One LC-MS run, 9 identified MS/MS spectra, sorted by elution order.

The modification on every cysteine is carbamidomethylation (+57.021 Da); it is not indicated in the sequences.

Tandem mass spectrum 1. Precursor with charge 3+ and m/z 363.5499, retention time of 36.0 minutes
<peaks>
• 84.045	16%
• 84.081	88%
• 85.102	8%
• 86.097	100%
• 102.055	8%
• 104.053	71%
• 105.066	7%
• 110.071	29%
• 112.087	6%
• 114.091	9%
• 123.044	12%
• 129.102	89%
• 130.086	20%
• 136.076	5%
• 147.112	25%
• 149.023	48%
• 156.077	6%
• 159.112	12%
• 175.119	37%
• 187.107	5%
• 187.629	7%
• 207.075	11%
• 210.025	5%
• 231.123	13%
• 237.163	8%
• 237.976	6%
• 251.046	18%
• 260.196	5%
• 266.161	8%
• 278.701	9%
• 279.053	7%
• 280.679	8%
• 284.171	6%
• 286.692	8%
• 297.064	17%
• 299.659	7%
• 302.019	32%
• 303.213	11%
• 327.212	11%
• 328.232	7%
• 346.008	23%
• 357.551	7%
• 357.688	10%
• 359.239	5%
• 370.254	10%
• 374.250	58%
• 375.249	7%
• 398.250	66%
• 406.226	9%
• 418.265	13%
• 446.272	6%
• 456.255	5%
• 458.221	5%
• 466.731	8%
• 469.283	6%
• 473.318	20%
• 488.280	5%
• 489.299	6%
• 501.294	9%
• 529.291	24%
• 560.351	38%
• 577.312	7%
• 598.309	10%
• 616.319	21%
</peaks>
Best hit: RVAAMSVAKR (confidence 99%)
Fragment assignments: 84.081: imm K-NH3, 104.053: imm M, 112.087: imm R-NH3, 175.119: y1+, 187.629: y3++, 237.163: y4++, 280.679: y5++, 299.659: b6-H2O++, 303.213: y2+, 327.212: b3+, 370.254: a4+, 374.250: y3+, 398.250: b4+, 473.318: y4+, 501.294: a5+, 529.291: b5+, 560.351: y5+, 598.309: b6-H2O+, 616.319: b6+

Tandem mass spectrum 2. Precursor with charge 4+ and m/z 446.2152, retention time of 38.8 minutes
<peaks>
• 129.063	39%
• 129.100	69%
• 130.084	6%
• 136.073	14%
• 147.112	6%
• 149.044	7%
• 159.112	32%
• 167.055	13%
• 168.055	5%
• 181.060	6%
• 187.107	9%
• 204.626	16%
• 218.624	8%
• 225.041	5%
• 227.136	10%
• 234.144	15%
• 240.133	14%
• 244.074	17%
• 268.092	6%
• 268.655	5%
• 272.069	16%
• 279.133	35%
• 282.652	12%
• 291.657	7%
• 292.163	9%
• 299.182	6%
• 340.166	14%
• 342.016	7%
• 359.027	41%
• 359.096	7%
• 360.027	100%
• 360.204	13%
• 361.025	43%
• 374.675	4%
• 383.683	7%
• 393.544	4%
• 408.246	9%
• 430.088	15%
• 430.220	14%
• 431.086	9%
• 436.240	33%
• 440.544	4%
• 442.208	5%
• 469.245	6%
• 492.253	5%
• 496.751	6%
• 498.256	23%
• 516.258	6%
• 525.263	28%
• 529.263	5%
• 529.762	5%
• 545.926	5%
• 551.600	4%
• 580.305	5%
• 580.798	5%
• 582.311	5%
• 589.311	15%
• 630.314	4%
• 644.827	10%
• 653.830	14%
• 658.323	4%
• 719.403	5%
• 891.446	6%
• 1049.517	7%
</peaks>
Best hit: ECSVEKGTGDSLRESK (confidence 99%)
Fragment assignments: 130.084: y1-NH3+, 147.112: y1+, 234.144: y2+, 272.069: b2-H2O+, 360.204: y6++, 469.245: y13+++, 496.751: y9++, 498.256: y14+++, 516.258: y10-H2O++, 525.263: y10++, 551.600: y15+++, 580.305: y11-H2O++, 580.798: y11-NH3++, 589.311: y11++, 644.827: y12-H2O++, 653.830: y12++, 719.403: y6+, 891.446: y8+, 1049.517: y10+

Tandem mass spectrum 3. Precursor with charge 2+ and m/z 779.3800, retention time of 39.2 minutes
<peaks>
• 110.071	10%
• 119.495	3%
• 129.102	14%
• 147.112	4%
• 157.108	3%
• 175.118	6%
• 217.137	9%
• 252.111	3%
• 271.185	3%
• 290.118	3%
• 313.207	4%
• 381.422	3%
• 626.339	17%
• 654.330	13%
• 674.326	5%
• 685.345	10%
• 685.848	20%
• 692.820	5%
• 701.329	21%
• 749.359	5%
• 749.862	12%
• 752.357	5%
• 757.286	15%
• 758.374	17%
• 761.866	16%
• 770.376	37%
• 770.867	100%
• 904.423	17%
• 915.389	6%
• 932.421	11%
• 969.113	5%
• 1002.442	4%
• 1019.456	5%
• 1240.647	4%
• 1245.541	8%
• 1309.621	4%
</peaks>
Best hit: RRPEDYDIHNSR (confidence 99%)
Fragment assignments: 110.071: imm H, 157.108: y1-H2O+, 175.118: y1+, 313.207: b2+, 626.339: y5+, 654.330: b5+, 692.820: y11-NH3++, 701.329: y11++, 770.376: p-H2O++, 770.867: p-NH3++, 904.423: y7+, 915.389: b7-NH3+, 932.421: b7+, 1002.442: y8-NH3+, 1019.456: y8+, 1245.541: y10+

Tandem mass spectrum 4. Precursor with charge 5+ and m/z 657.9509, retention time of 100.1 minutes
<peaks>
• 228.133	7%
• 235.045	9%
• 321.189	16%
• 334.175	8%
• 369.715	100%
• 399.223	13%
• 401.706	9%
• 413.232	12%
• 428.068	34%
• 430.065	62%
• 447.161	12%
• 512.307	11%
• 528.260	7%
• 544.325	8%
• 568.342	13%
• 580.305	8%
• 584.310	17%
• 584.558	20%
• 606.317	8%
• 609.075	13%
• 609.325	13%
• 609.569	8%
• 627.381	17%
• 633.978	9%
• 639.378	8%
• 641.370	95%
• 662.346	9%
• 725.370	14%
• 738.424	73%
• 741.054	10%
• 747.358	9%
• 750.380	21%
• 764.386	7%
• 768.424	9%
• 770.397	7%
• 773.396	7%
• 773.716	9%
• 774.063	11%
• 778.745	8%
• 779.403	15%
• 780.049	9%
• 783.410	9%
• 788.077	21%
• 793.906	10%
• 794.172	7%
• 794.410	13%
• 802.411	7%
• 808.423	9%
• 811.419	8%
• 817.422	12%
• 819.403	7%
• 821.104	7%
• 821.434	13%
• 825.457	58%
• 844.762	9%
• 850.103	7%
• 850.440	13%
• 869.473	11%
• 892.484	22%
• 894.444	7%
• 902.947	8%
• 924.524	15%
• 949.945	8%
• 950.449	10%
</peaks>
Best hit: INTARPGGGRPGWEHSNKLGYLVSPPQQIR (confidence 90%)
Fragment assignments: 228.133: b2+, 321.189: y5++, 334.175: internal LGY, 369.715: y6++, 413.232: y7++, 544.325: y4+, 641.370: y5+, 725.370: b14++, 738.424: y6+, 750.380: b21+++, 788.077: b22+++, 793.906: b15++, 794.410: b15++ 13C, 808.423: y7-NH3+, 821.104: b23+++, 821.434: y21+++, 825.457: y7+, 850.103: b24+++, 850.440: b24+++ 13C, 894.444: b17++, 924.524: y8+

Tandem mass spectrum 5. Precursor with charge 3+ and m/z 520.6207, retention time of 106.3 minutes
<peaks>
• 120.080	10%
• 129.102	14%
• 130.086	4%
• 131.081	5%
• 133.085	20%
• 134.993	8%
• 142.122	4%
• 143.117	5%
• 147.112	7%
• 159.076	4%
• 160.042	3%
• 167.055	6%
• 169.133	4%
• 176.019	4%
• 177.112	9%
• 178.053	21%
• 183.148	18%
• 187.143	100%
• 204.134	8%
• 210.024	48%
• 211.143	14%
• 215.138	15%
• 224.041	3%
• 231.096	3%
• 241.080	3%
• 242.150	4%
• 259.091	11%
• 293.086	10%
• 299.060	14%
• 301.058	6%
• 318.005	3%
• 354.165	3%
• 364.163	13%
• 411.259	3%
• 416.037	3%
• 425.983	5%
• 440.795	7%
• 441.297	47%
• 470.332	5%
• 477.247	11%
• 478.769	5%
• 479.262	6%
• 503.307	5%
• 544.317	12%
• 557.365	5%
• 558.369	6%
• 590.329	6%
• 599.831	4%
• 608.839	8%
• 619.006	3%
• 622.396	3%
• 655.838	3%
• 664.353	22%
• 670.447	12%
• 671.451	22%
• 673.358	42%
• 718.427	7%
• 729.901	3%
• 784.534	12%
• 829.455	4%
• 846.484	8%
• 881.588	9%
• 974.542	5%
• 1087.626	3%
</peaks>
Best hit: TIEELQQKILCGK (confidence 99%)
Fragment assignments: 129.102: y1-H2O+, 130.086: y1-NH3+, 147.112: y1+, 187.143: a2+, 204.134: y2+, 215.138: b2+, 231.096: internal EE-CO, 241.080: internal EE-H2O, 242.150: internal LQ, 259.091: internal EE, 364.163: y3+, 477.247: y4+, 479.262: y8-NH3++, 544.317: y9++, 590.329: y5+, 599.831: y10-H2O++, 608.839: y10++, 664.353: y11-H2O++, 673.358: y11++, 718.427: y6+, 729.901: y12++, 829.455: y7-NH3+, 846.484: y7+, 974.542: y8+, 1087.626: y9+

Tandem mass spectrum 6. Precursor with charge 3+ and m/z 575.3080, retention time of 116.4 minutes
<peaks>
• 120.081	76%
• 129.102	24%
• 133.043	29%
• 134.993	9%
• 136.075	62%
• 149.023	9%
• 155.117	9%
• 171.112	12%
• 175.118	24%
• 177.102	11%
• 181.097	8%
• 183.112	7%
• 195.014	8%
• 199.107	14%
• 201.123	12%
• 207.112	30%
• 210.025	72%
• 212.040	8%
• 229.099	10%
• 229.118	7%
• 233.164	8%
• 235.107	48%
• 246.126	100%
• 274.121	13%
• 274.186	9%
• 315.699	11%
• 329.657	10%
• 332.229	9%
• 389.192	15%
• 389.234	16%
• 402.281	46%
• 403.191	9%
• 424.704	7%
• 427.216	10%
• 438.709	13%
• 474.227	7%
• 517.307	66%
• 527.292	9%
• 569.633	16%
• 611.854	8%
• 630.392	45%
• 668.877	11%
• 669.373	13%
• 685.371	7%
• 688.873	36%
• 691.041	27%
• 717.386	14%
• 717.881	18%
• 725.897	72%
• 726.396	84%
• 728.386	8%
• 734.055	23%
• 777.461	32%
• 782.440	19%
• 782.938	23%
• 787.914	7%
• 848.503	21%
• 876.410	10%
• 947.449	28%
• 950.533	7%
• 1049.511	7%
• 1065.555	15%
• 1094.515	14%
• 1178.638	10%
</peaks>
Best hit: CLNNRFAAFIDKVR (confidence 99%)
Fragment assignments: 120.081: imm F, 133.043: a1+, 175.118: y1+, 201.123: internal ID-CO, 229.118: internal ID, 246.126: a2+, 274.121: b2+, 274.186: y2+, 315.699: y5++, 329.657: b5++, 389.234: y6++, 402.281: y3+, 403.191: b6++, 438.709: b7++, 474.227: b8++, 517.307: y4+, 569.633: p-NH3+++, 611.854: y10++, 630.392: y5+, 668.877: y11++, 669.373: y11++ 13C, 717.386: y12-NH3++, 725.897: y12++, 726.396: y12++ 13C, 777.461: y6+, 782.440: y13++, 782.938: y13++ 13C, 848.503: y7+, 876.410: b7+, 947.449: b8+, 1094.515: b9+

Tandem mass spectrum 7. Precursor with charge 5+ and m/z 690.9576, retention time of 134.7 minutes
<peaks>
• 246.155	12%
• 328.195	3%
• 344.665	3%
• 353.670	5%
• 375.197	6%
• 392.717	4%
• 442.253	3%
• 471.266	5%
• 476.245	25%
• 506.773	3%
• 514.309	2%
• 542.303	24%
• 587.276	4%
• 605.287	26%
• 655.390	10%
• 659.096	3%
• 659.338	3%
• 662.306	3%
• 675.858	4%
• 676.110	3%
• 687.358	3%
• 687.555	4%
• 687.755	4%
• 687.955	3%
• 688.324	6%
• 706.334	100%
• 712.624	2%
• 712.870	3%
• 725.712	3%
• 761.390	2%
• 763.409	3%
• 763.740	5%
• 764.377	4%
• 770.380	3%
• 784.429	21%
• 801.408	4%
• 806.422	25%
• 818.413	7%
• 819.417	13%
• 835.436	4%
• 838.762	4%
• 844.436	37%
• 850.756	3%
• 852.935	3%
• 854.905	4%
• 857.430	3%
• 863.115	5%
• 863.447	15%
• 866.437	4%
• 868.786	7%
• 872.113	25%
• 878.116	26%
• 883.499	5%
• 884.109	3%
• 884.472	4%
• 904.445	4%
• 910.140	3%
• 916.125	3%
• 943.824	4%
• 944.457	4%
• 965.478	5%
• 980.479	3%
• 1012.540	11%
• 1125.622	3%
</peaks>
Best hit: RTVNALEVELQAQHNLRDSLENTLTETEAR (confidence 99%)
Fragment assignments: 246.155: y2+, 328.195: b6++, 344.665: y6-H2O++, 353.670: y6++, 375.197: y3+, 392.717: b7++, 442.253: b8++, 471.266: b4+, 476.245: y4+, 506.773: b9++, 514.309: a5+, 542.303: b5+, 587.276: y5-H2O+, 605.287: y5+, 655.390: b6+, 687.358: p-H2O^5, 687.555: p-NH3^5, 687.755: p-NH3^5 13C, 687.955: p-NH3^5 13C2, 688.324: y6-H2O+, 706.334: y6+, 725.712: b19+++, 763.409: b20+++, 763.740: b20+++ 13C, 784.429: b7+, 801.408: y7-H2O+, 806.422: b21+++, 819.417: y7+, 844.436: b22+++, 863.447: p++++, 878.116: b23+++, 883.499: b8+, 1012.540: b9+, 1125.622: b10+

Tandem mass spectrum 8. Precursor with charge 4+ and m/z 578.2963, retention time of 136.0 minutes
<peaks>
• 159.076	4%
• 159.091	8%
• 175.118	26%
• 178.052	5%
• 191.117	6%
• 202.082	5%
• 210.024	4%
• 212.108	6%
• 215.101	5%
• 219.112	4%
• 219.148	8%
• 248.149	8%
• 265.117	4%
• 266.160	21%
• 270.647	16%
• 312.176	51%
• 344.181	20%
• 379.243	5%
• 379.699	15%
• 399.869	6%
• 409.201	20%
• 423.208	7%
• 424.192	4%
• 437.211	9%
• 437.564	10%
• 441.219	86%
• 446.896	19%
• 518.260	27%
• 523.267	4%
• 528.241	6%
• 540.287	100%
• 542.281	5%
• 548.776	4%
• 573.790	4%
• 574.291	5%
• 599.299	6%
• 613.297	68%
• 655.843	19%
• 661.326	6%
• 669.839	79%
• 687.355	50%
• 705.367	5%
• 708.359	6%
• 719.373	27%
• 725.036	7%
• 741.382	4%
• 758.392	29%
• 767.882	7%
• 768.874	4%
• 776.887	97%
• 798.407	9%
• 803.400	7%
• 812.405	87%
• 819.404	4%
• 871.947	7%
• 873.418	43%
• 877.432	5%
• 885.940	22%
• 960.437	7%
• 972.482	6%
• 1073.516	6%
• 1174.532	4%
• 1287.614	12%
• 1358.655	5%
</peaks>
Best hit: HKLCCLRQELVDAFVEHR (confidence 99%)
Fragment assignments: 175.118: y1+, 191.117: internal AF-CO, 212.108: y3-H2O++, 215.101: internal VD, 219.112: internal AF, 248.149: b2-H2O+, 266.160: b2+, 270.647: y4++, 312.176: y2+, 344.181: y5++, 379.243: b3+, 379.699: y6++, 409.201: b9+++, 423.208: y3-H2O+, 424.192: y3-NH3+, 437.211: y7++, 441.219: y3+, 446.896: b10+++, 518.260: b12+++, 540.287: y4+, 548.776: b8++, 573.790: p-H2O++++, 599.299: y10-NH3++, 613.297: b9++, 661.326: b10-NH3++, 669.839: b10++, 687.355: y5+, 719.373: b11++, 725.036: y17+++, 758.392: y6+, 767.882: b12-H2O++, 776.887: b12++, 803.400: b13-H2O++, 873.418: y7+, 877.432: b14-NH3++, 885.940: b14++, 972.482: y8+

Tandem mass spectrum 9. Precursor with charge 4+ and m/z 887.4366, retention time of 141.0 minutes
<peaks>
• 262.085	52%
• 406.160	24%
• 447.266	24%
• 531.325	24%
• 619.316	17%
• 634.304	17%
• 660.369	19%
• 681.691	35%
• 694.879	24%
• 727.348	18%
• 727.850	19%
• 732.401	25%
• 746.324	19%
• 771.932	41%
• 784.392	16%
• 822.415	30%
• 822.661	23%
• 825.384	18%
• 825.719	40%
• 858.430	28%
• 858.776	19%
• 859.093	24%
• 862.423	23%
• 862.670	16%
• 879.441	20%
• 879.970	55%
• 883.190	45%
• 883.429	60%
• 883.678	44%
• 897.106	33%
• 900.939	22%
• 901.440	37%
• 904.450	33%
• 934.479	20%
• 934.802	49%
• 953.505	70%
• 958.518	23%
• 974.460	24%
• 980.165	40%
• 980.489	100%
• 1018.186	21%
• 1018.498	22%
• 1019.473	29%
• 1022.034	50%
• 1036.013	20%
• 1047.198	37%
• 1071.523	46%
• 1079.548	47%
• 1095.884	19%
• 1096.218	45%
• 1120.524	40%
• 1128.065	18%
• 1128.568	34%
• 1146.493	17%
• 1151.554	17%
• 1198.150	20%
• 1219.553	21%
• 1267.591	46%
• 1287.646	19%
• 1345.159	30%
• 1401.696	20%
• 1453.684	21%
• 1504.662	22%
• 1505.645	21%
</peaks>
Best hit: TCFSLHLDGNMLDHFSELRSVEGLQEGSVLR (confidence 90%)
Fragment assignments: 262.085: b2+, 531.325: y5+, 660.369: y6+, 681.691: y18+++, 746.324: b6+, 771.932: y14++, 858.430: y23+++, 879.970: y16++, 934.479: y25+++, 953.505: y17++, 980.165: y26+++, 1022.034: y18++, 1079.548: y19++, 1095.884: y29+++, 1096.218: y29+++ 13C, 1504.662: b13+

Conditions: The study's record names Homo sapiens and Mus musculus. For digestion, trypsin was used. Measurements were performed with Q Exactive as the instrument.